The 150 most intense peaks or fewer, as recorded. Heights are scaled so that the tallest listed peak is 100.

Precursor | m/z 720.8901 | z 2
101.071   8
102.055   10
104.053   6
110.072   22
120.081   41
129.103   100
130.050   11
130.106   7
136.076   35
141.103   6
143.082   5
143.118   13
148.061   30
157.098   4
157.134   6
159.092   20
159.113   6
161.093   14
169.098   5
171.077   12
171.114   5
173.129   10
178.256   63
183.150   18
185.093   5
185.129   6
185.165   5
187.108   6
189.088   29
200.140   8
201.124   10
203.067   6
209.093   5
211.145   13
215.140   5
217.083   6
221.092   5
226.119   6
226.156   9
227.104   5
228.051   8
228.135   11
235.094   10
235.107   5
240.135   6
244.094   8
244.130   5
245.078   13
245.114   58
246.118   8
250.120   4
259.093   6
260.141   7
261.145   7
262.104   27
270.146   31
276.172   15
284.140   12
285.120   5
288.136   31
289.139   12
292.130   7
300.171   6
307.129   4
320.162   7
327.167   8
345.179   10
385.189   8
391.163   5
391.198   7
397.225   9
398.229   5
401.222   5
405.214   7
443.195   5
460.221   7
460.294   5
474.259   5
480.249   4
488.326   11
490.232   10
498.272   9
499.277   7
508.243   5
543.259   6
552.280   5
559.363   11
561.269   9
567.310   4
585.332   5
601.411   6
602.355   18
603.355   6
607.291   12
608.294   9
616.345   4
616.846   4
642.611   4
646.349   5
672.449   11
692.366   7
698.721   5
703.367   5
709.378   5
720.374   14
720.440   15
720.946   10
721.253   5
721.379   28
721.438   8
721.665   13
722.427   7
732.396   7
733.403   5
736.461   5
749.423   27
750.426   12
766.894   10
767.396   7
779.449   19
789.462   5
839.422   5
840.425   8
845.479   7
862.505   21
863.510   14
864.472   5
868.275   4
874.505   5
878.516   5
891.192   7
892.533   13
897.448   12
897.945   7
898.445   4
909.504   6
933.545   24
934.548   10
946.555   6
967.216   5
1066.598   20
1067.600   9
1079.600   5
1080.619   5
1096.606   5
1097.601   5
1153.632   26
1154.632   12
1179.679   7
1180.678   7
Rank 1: TSVGYAIFKVLNE
Estimated probability: 99%
Alternatives: none
Modified residues: none; Monoisotopic mass: 1439.7660 Da; Mass error: -0.3 ppm; Intensity explained: 38%; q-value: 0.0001; Protein match: Nucleolar protein 58 (NOP58, Q9Y2X3); Precursor neutral mass: 1439.766 Da
Fragment assignments:
- 102.055: Imm-E
- 120.081: Imm-F
- 130.050: y(1)-H2O
- 136.076: Imm-Y
- 148.061: y(1)
- 161.093: a(2)
- 171.077: b(2)-H2O
- 189.088: b(2)
- 226.119: int(SVG-H2O)
- 244.094: y(2)-H2O
- 244.130: int(SVG)
- 245.078: y(2)-NH3
- 262.104: y(2)
- 270.146: b(3)-H2O
- 292.130: int(GYA)
- 320.162: int(VGY)
- 327.167: b(4)-H2O
- 345.179: b(4)
- 391.198: int(VGYA)
- 405.214: int(GYAI)
- 460.294: int(AIFK)
- 474.259: y(4)
- 480.249: a(5)
- 488.326: int(IFKV)
- 490.232: b(5)-H2O
- 508.243: b(5)
- 561.269: b(6)-H2O
- 585.332: y(5)-NH3
- 602.355: y(5)
- 603.355: y(5) isotope
- 692.366: b(7)
- 732.396: y(6)-NH3
- 733.403: y(6)-NH3 isotope
- 749.423: y(6)
- 750.426: y(6) isotope
- 845.479: y(7)-NH3
- 862.505: y(7)
- 863.510: y(7) isotope
- 933.545: y(8)
- 934.548: y(8) isotope
- 1066.598: b(10)
- 1067.600: b(10) isotope
- 1096.606: y(9)
- 1097.601: y(9) isotope
- 1153.632: y(10)
- 1154.632: y(10) isotope
- 1179.679: b(11)
- 1180.678: b(11) isotope

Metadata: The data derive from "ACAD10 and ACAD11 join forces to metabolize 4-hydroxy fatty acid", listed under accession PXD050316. This sample is of Homo sapiens origin. The sample: material: cell lysate affinity pull-down; extract: anti-HA pull-down. The peptides come from proteins digested with Glu-C. Spectra were acquired by HCD fragmentation; the instrument was Orbitrap Fusion Lumos.